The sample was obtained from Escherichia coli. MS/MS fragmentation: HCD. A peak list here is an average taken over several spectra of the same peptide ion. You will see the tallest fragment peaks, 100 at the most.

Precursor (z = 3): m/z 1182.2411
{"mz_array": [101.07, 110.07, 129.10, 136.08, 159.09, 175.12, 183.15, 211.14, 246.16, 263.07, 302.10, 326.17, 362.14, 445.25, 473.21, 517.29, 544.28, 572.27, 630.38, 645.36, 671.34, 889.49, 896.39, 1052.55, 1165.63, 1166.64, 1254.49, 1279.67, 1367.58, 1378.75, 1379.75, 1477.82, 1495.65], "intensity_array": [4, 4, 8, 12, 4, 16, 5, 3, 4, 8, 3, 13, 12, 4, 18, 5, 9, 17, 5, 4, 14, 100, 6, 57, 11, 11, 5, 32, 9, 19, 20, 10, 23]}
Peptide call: GQDDAIMEEHQIQPIDM[+15.9949]VVVN[+0.9840]LYPFAQTVAR (prob. 0.90)
Molecular formula: C155H242N40O51S2 | Share of listed intensity explained: 80% | Bond coverage: 10 of 30 | Species: Escherichia coli
Peak annotations:
889.49: y8
1052.55: y9
1495.65: b13
1379.75: y12
473.21: int PIDM[+15.9949]
572.27: int PIDM[+15.9949]V
175.12: y1
671.34: int PIDM[+15.9949]VV
326.17: int PID
136.08: immonium Y
362.14: int DM[+15.9949]V
1166.64: y10 iso1
1165.63: y10
1367.58: b12
263.07: int DM[+15.9949]
183.15: int PI-CO
1254.49: b11
645.36: y6
445.25: y8^2
246.16: y2
110.07: immonium H
101.07: immonium Q
211.14: int PI
302.10: int DDA